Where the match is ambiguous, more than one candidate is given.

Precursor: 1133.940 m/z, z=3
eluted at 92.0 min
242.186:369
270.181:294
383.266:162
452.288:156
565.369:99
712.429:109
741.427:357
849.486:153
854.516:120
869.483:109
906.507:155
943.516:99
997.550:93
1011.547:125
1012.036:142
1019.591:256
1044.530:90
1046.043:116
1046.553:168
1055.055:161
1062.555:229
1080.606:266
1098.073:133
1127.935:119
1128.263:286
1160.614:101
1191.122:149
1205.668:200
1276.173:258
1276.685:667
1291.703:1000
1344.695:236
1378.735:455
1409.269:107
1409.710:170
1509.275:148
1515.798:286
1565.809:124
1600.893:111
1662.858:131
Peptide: (cam)-VLLSLEHGLWAPNLHFHSPNPEIPALLDGR (confidence 65%); other (confidence 35%)
Annotated peaks:
242.186	a2
270.181	b2
383.266	b3
452.288	b4-H2O
565.369	b5-H2O
712.429	b6
741.427	y7
849.486	b7
854.516	y8
869.483	b15(2+)
906.507	b8
1011.547	b17(2+)
1019.591	b9
1046.043	b18-H2O(2+)
1046.553	b18-NH3(2+)
1055.055	b18(2+)
1062.555	y19(2+)
1080.606	y10
1098.073	y20(2+)
1127.935	precursor-H2O(3+)
1128.263	precursor-NH3(3+)
1160.614	b20(2+)
1191.122	y21(2+)
1205.668	b10
1276.173	y23(2+)
1276.685	y23(2+)+i
1291.703	y12
1344.695	y24(2+)
1378.735	y13
1509.275	y27(2+)
1515.798	y14
1565.809	y28(2+)
1600.893	b14
1662.858	y15

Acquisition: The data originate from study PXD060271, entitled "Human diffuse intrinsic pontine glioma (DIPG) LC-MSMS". Source organism: Homo sapiens. Digestion was done with trypsin. Instrument = Q Exactive HF; fragmentation = HCD.